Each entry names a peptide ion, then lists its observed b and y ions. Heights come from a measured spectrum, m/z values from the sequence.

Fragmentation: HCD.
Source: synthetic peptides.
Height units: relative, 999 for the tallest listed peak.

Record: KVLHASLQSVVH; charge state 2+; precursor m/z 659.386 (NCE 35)
156.077 [999] <y1>, 228.171 [20] <b2>, 255.145 [280] <y2>, 341.255 [40] <b3>,
354.214 [20] <y3>, 439.266 [70] <b8²⁺>, 441.246 [40] <y4>, 478.314 [70] <b4>,
482.782 [60] <b9²⁺>, 489.262 [110] <y9²⁺>, 532.317 [20] <b10²⁺>, 545.804 [60] <y10²⁺>,
549.351 [50] <b5>, 569.304 [20] <y5>, 595.338 [10] <y11²⁺>, 636.383 [20] <b6>,
682.388 [20] <y6>, 749.467 [40] <b7>, 769.420 [70] <y7>, 840.457 [130] <y8>,
877.525 [50] <b8>, 964.557 [70] <b9>, 977.516 [80] <y9>, 1063.626 [90] <b10>,
1090.600 [20] <y10>, 1162.694 [90] <b11>

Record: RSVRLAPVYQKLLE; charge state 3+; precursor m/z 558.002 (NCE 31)
148.060 [300] <y1>, 250.159 [20] <b4²⁺>, 261.145 [350] <y2>, 342.219 [30] <b6²⁺>,
374.229 [20] <y3>, 440.280 [130] <b8²⁺>, 495.287 [20] <y8²⁺>, 502.324 [30] <y4>,
521.811 [280] <b9²⁺>, 585.841 [639] <b10²⁺>, 649.888 [999] <b11²⁺>, 706.430 [509] <b12²⁺>,
762.972 [40] <b13²⁺>, 989.567 [20] <y8>

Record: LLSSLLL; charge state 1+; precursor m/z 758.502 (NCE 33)
227.175 [821] <b2>, 245.186 [255] <y2>, 314.207 [355] <b3>, 401.239 [999] <b4>,
514.324 [555] <b5>

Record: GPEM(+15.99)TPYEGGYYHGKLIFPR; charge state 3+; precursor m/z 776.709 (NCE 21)
155.081 [57] <b2>, 284.124 [94] <b3>, 419.240 [19] <y3>, 431.159 [113] <b4>,
484.295 [19] <y8²⁺>, 532.207 [207] <b5>, 565.827 [38] <y9²⁺>, 645.408 [19] <y5>,
704.380 [151] <y12²⁺>, 749.801 [38] <b13²⁺>, 768.902 [57] <y13²⁺>, 830.525 [38] <y7>,
842.359 [19] <b15²⁺>, 850.433 [38] <y14²⁺>, 898.960 [999] <y15²⁺>, 921.366 [19] <b8>,
949.483 [283] <y16²⁺>, 1023.001 [170] <y17²⁺>, 1087.522 [75] <y18²⁺>

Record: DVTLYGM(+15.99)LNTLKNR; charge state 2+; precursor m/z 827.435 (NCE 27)
215.103 [300] <b2>, 289.162 [200] <y2>, 316.150 [699] <b3>, 417.257 [200] <y3>,
429.234 [400] <b4>, 531.790 [200] <y9²⁺>, 592.298 [100] <b5>, 613.322 [400] <y10²⁺>,
669.864 [400] <y11²⁺>, 720.387 [799] <y12²⁺>, 745.432 [200] <y6>, 769.922 [200] <y13²⁺>,
858.516 [200] <y7>, 1005.551 [100] <y8>, 1062.572 [999] <y9>, 1225.636 [799] <y10>,
1338.720 [100] <y11>